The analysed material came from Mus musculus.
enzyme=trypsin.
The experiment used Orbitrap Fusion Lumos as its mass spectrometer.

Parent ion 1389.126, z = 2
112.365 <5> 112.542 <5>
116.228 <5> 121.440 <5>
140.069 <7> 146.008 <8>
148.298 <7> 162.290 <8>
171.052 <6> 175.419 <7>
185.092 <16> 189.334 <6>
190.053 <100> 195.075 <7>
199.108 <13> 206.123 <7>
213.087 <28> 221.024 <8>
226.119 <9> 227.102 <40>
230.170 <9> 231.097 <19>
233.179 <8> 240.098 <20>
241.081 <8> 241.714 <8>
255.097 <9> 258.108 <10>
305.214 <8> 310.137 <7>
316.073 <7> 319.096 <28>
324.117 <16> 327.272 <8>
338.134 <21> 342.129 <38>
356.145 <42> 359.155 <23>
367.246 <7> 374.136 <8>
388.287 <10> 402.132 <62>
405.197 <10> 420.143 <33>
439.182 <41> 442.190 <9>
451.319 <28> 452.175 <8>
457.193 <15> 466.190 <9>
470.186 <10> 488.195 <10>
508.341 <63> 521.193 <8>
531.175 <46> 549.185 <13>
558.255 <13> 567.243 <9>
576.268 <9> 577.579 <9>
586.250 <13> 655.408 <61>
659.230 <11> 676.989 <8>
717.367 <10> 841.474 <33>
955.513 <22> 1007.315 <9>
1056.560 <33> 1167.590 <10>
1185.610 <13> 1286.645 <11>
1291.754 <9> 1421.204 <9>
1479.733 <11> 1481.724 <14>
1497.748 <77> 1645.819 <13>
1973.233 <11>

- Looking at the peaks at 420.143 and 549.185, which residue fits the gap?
  That is a gap of 129.042, so it matches glutamate (E) (residue mass 129.043).

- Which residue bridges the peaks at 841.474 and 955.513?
  The two peaks differ by 114.039; this matches asparagine (N), residue mass 114.043.

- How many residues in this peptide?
  Length: 21 residues.

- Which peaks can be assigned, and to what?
  - 190.053: b1+
- 199.108: PE-CO internal
- 213.087: ET-H2O internal
- 226.119: QP internal
- 227.102: PE internal
- 231.097: ET internal
- 240.098: EQ-H2O internal
- 255.097: b2-CH4SO+
- 258.108: EQ internal
- 305.214: tag ion
- 319.096: b2+
- 356.145: b3-CH4SO+
- 359.155: TEQ internal
- 402.132: b3-H2O+
- 420.143: b3+
- 442.190: PNTE internal
- 451.319: y1+
- 457.193: PEET internal
- 488.195: ETEQ internal
- 508.341: y2+
- 521.193: a4+
- 531.175: b4-H2O+
- 549.185: b4+
- 655.408: y3+
- 659.230: b5-H2O+
- 841.474: y5+
- 955.513: y6+
- 1056.560: y7+
- 1167.590: y8-H2O+
- 1185.610: y8+
- 1286.645: y9+
- 1479.733: y11-H2O+
- 1497.748: y11+

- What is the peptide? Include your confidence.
  (ac)-M(ox)ETEQPEETFPNTETNGEFGK(tmtpro)
Estimated confidence: near certain

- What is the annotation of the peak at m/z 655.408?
  The peak at m/z 655.408 is assigned to y3+, which represents the last 3 residues (FGK), charge 1+.

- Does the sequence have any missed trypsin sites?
  None were missed.

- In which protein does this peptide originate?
  Heterogeneous nuclear ribonucleoprotein K (Hnrnpk, P61979), residues 1 to 21.